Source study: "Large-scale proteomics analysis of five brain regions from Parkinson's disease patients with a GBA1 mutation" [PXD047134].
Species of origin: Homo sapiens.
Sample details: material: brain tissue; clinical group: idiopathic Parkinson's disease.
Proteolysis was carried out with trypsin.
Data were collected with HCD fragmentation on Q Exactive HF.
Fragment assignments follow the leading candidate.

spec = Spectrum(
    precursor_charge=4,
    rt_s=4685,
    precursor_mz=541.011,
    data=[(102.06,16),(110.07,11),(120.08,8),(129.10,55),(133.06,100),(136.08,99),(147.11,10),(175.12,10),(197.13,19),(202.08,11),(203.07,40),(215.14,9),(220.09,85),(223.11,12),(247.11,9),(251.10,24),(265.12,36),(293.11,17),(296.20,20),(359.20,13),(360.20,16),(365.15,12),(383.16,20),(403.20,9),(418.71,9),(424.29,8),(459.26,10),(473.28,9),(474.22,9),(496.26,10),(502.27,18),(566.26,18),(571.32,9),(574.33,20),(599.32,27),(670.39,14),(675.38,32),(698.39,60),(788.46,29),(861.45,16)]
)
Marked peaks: {"175.12": "y1", "359.20": "y3", "496.26": "y4", "418.71": "y8^2+", "474.22": "y9-NH3^2+", "102.06": "Imm-E", "110.07": "Imm-H", "136.08": "Imm-Y"}
Top candidate: KIEYYLEEEQGPADHPSR
Estimated confidence: weak